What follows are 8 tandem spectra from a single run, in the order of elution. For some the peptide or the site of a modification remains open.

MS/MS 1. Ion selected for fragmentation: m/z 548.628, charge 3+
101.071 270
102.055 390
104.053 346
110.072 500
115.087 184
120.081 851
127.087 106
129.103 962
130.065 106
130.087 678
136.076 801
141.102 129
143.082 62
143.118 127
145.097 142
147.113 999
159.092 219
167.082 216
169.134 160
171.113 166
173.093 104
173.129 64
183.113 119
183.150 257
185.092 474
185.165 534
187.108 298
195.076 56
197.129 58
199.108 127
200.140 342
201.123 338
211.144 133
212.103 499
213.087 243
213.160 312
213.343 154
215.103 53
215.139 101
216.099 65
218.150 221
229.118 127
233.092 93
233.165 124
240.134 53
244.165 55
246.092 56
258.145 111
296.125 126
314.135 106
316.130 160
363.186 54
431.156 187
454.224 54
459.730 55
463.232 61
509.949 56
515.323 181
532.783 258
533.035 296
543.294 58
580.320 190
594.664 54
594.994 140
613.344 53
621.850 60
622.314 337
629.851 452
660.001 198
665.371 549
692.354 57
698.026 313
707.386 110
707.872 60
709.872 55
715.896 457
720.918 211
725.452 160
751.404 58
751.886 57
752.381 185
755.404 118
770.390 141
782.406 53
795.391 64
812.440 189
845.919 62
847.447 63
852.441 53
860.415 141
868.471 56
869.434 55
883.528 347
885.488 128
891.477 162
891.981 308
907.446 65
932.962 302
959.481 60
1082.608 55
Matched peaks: y1 +K at 147.11; y2 +A at 218.15; y4 +NM at 463.23; y10^2+ at 580.32; y11^2+ +V at 629.85; y12^2+ +A at 665.37; y13^2+ +T at 715.90; y14^3+ +P at 509.95; b2 +DP at 213.09; b3 +T at 314.14; y1-18 at 129.10; y1-17 at 130.09; y2-18 at 200.14; y2-17 at 201.12; y13-17^2+ at 707.39; b2-18 at 195.08; b3-18 at 296.13; a2 at 185.09; imm E at 102.06; imm M at 104.05
Possible sequences: {"DPTAVERANLLNMAK picked at isotope +1": "near certain, 99%"}
Monoisotopic mass: 1641.8508 Da
Intensity explained: 35%
Taxon: Mus musculus

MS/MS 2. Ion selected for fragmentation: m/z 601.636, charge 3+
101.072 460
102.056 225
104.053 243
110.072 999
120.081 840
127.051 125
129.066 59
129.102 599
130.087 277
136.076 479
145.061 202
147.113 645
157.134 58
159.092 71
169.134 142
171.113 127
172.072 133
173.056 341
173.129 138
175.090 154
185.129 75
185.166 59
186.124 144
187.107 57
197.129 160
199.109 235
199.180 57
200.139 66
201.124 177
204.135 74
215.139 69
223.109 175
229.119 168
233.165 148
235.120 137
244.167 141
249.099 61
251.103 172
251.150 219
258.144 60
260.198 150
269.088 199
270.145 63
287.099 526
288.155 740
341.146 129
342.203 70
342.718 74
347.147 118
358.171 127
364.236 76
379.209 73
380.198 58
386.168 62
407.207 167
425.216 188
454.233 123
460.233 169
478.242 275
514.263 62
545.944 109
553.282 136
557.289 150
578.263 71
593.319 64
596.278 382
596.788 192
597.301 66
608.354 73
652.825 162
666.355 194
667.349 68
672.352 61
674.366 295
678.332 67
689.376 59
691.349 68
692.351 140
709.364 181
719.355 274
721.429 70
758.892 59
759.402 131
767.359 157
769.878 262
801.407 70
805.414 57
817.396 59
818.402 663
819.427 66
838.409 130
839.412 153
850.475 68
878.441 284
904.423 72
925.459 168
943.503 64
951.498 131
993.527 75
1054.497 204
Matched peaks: y3 +PTA at 288.16; y4 +H at 425.22; y5 +Q at 553.28; y6 +I at 666.36; y8 +MQ at 925.46; y9 +E at 1054.50; y10^2+ +H at 596.28; y11^2+ +L at 652.83; y12^2+ +L at 709.36; y13^2+ +V at 758.89; b2 +DG at 173.06; b3 +N at 287.10; b4 +V at 386.17; b8 at 878.44; y3-18 at 270.15; y4-18 at 407.21; y8-18^2+ at 454.23; b3-18 at 269.09; a2 at 145.06; a4 at 358.17; LLH internal at 364.24; IQH internal at 379.21; imm Q at 101.07; imm E at 102.06; imm M at 104.05; imm H at 110.07
Possible sequences: {"DGNVLLHEMQIQHPTA": "near certain, 99%"}
Monoisotopic mass: 1801.8781 Da
Intensity explained: 37%

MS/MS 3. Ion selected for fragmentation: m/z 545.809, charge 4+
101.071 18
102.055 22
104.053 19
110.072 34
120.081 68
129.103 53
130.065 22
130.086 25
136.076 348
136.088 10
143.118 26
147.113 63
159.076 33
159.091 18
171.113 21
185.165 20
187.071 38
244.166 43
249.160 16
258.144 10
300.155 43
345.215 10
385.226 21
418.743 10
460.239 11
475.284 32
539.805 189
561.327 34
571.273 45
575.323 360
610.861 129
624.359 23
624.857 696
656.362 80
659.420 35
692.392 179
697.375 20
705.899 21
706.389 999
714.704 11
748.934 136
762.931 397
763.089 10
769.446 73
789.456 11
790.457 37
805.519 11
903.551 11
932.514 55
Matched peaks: y1 +K at 147.11; y4 +PSE at 460.24; y6 +IT(-h2o) at 656.36; y7 +L at 769.45; y7^2+ at 385.23; y8 +Y at 932.51; b7^2+ at 418.74; b8^2+ +L at 475.28; b9^2+ +E at 539.81; b10^2+ +A at 575.32; b11^2+ +V at 624.86; b12^2+ +Y at 706.39; b13^2+ +L at 762.93; y1-18 at 129.10; y1-17 at 130.09; y2-18 at 258.14; AV-28 internal at 143.12; AV internal at 171.11; EAV internal at 300.16; imm E at 102.06; imm Y at 136.08
Possible sequences: {"RREPLPSLEAVYLIT(-h2o)PSEK": "likely, 80%"}

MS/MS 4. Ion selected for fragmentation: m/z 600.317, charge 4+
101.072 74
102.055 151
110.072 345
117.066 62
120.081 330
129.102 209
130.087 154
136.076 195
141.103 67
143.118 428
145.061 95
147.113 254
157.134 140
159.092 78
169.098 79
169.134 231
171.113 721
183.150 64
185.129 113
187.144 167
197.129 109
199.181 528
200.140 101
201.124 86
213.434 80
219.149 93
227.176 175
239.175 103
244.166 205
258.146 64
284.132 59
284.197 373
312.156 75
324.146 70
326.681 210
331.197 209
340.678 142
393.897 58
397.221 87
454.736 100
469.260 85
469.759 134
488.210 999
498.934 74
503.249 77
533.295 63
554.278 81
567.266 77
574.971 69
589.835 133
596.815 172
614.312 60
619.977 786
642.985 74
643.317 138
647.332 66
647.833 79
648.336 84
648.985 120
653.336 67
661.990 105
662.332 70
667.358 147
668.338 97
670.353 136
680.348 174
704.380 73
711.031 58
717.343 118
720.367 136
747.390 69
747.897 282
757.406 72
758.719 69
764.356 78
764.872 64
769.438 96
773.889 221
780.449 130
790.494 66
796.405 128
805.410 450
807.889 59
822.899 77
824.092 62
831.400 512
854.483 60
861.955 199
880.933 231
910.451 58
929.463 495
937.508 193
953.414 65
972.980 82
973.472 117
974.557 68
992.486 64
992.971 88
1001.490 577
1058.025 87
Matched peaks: y1 +K at 147.11; y2 +P at 244.17; y3 +S at 331.20; y5 +GD at 503.25; y12^2+ at 717.34; y13^2+ +L at 773.89; y14^2+ +D at 831.40; y15^2+ +V at 880.93; y16^2+ +P at 929.46; y16^3+ at 619.98; y17^2+ +S at 972.98; y17^3+ at 648.99; y18^2+ +G at 1001.49; y19^2+ +I at 1058.03; b2 +VA at 171.11; b3 +L at 284.20; y1-18 at 129.10; y1-17 at 130.09; y13-18^2+ at 764.87; y18-18^2+ at 992.49; y18-17^2+ at 992.97; a2 at 143.12; IGS internal at 258.15; PVD internal at 312.16; imm H at 110.07; imm Y at 136.08
Possible sequences: {"VALIGSPVDLTYRYD(-h2o)HLGDSPK": "toss-up, 50%", "VALIGSPVDLT(-h2o)YRYDHLGDSPK": "long shot, 30%", "VALIGSPVDLTYRYDHLGD(-h2o)SPK": "long shot, 5%"}
Taxon: Mus musculus

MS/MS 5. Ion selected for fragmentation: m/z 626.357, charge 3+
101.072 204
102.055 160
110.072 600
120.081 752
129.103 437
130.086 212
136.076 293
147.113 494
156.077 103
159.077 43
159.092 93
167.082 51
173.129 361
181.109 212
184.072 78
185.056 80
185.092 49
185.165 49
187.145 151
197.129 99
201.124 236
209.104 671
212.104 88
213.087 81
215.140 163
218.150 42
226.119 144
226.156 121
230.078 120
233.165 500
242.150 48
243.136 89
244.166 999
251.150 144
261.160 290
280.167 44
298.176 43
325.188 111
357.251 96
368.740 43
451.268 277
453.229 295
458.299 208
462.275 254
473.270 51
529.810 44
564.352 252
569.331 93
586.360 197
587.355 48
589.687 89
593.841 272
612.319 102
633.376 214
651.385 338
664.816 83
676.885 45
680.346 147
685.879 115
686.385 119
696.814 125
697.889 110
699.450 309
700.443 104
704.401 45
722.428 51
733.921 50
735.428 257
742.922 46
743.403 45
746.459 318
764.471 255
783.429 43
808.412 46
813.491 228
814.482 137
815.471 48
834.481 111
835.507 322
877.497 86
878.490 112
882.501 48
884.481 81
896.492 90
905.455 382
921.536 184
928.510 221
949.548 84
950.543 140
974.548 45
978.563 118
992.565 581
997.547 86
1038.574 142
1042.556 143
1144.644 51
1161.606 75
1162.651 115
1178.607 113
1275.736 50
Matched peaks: y1 +K at 147.11; y2 +P at 244.17; y3 +L at 357.25; y4 +T at 458.30; y5 +Q at 586.36; y6 +L at 699.45; y7 +N at 813.49; y8 +N(deam) at 928.51; y9 +N at 1042.56; b2 +SL at 201.12; b4 +IH at 451.27; b5 +L at 564.35; b6 +S at 651.39; b7 +L at 764.47; b8 +A at 835.51; b9 +N at 949.55; b11 +N(deam)N at 1178.61; y1-18 at 129.10; y1-17 at 130.09; y2-18 at 226.16; y5-17 at 569.33; b6-18 at 633.38; b7-18 at 746.46; b11-17 at 1161.61; a2 at 173.13; imm Q at 101.07; imm H at 110.07
Possible sequences: {"SLIHLSLANN(deam)NLQTLPK": "toss-up, 60%", "SLIHLSLANNN(deam)LQTLPK": "long shot, 35%"}
Taxon: Mus musculus

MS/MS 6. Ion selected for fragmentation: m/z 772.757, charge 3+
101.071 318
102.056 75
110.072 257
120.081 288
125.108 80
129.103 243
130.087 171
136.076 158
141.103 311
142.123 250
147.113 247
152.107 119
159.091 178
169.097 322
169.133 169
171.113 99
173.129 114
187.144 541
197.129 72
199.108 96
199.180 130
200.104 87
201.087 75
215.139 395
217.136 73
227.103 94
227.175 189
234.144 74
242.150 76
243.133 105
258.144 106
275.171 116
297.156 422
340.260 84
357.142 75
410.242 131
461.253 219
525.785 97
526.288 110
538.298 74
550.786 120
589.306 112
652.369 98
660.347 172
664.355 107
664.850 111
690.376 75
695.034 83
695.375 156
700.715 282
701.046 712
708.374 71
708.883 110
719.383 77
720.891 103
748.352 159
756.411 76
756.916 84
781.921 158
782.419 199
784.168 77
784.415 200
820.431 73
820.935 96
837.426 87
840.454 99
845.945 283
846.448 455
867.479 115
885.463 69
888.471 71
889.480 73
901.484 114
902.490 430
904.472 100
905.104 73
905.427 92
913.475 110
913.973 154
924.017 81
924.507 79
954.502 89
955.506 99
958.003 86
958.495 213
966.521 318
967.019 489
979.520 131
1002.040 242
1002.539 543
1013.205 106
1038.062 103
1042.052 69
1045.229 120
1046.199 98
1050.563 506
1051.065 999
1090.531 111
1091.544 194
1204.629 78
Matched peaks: y1 +K at 147.11; y2 +Q at 275.17; y3 +W at 461.25; y4 +Q at 589.31; y5 +A at 660.35; y7 +QL at 901.48; y11^2+ at 708.37; y12^2+ +F at 781.92; y13^2+ +Q at 845.95; y14^2+ +L at 902.49; y15^2+ +Q at 966.52; y16^2+ +A at 1002.04; y17^2+ +P at 1050.56; y17^3+ at 700.72; b2 +LT at 215.14; y1-18 at 129.10; y1-17 at 130.09; y2-17 at 258.14; y6-17 at 756.41; y13-17^2+ at 837.43; y15-17^2+ at 958.00; y17-17^2+ at 1042.05; b2-18 at 197.13; a2 at 187.14; PAQ internal at 297.16; PAQL internal at 410.24; PAQLQ internal at 538.30; imm Q at 101.07; imm F at 120.08; imm W at 159.09; y17^3+ iso1 at 701.05; y12^2+ iso1 at 782.42; y13^2+ iso1 at 846.45; y15^2+ iso1 at 967.02; y16^2+ iso1 at 1002.54; y17^2+ iso1 at 1051.07
Possible sequences: {"LTPAQLQFMRQVQLAQWQK picked at isotope +2": "near certain, 99%"}
Monoisotopic mass: 2313.2416 Da
Intensity explained: 57%
Taxon: Mus musculus

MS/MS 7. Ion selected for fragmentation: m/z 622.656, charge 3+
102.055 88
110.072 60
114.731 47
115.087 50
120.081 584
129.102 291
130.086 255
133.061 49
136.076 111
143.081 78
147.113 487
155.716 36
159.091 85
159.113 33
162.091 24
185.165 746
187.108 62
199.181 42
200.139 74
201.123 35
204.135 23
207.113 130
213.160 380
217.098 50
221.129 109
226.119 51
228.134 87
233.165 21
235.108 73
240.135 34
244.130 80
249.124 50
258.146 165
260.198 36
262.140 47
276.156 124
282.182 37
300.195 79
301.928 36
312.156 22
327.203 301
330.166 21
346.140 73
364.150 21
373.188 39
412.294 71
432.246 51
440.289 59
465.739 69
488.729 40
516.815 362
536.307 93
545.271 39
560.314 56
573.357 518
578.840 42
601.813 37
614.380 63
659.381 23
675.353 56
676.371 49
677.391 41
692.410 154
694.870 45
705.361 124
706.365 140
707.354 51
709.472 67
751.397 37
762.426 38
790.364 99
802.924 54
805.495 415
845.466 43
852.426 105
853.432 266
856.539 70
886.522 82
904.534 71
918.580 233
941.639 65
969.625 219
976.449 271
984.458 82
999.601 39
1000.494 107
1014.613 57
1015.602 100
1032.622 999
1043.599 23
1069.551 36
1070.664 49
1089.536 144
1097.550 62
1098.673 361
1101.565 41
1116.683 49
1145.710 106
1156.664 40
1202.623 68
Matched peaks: y1 +K at 147.11; y2 +G at 204.14; y5 +ARE at 560.31; y6 +D at 675.35; y7 +D at 790.36; y8 +W at 976.45; y8^2+ at 488.73; y9 +I at 1089.54; y9^2+ at 545.27; y10 +L at 1202.62; y10^2+ at 601.81; y12^2+ +SV at 694.87; y13^2+ +I at 751.40; b2 +FS at 235.11; b3 +E at 364.15; y1-18 at 129.10; y1-17 at 130.09; y2-17 at 187.11; b2-18 at 217.10; b3-18 at 346.14; a2 at 207.11; ISV-18 internal at 282.18; ISV internal at 300.20; SEI-18 internal at 312.16; SEI internal at 330.17; imm E at 102.06; imm F at 120.08; imm W at 159.09
Possible sequences: {"FSEISVLIWDDAREGK picked at isotope +1": "near certain, 99%"}
Monoisotopic mass: 1863.9367 Da
Intensity explained: 27%
Taxon: Mus musculus

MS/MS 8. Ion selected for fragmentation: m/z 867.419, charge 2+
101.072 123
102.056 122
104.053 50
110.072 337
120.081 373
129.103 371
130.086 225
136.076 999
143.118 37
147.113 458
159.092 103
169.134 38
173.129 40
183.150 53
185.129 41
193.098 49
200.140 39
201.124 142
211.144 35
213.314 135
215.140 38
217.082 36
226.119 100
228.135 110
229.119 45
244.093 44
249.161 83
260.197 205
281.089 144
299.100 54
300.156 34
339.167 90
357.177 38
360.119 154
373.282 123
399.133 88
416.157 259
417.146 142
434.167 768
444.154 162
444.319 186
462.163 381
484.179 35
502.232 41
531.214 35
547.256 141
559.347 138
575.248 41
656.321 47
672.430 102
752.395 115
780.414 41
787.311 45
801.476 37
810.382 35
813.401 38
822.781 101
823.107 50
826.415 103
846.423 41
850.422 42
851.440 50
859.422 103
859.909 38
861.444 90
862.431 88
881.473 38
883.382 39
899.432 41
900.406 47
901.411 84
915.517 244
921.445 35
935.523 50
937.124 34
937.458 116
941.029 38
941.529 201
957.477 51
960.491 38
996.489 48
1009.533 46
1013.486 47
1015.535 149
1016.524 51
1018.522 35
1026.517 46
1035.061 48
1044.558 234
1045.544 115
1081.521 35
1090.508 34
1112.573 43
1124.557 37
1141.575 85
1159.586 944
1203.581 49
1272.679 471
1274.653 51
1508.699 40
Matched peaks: y1 +K at 147.11; y2 +L at 260.20; y3 +L at 373.28; y4 +A at 444.32; y5 +D at 559.35; y6 +L at 672.43; y7 +E at 801.48; y8 +N at 915.52; y9 +E at 1044.56; y10 +D at 1159.59; y11 +I at 1272.68; b4 at 299.10; b5 +Y at 462.16; b6 +I at 575.25; y1-18 at 129.10; y1-17 at 130.09; y10-18 at 1141.58; b4-18 at 281.09; b5-18 at 444.15; a5 at 434.17; a6 at 547.26; AL internal at 185.13; ID-28 internal at 201.12; ID internal at 229.12; EN internal at 244.09; LDA internal at 300.16; NEL-18 internal at 339.17; NEL internal at 357.18; imm E at 102.06; imm Y at 136.08
Possible sequences: {"D(-h2o)GSGYIDENELDALLK": "likely, 65%", "DGS(-h2o)GYIDENELDALLK": "long shot, 20%"}
Taxon: Mus musculus

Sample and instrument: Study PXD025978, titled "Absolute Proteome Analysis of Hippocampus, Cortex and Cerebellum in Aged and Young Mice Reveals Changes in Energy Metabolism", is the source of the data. Source organism: Mus musculus. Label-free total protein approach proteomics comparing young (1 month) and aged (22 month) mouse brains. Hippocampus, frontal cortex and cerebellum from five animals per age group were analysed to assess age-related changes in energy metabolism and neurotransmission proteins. Sample details: strain: C57BL/10J; extract: SDS lysate, MED FASP LysC and trypsin digest. Digestion enzyme: trypsin. Fragmentation: HCD; instrument: Q Exactive HF.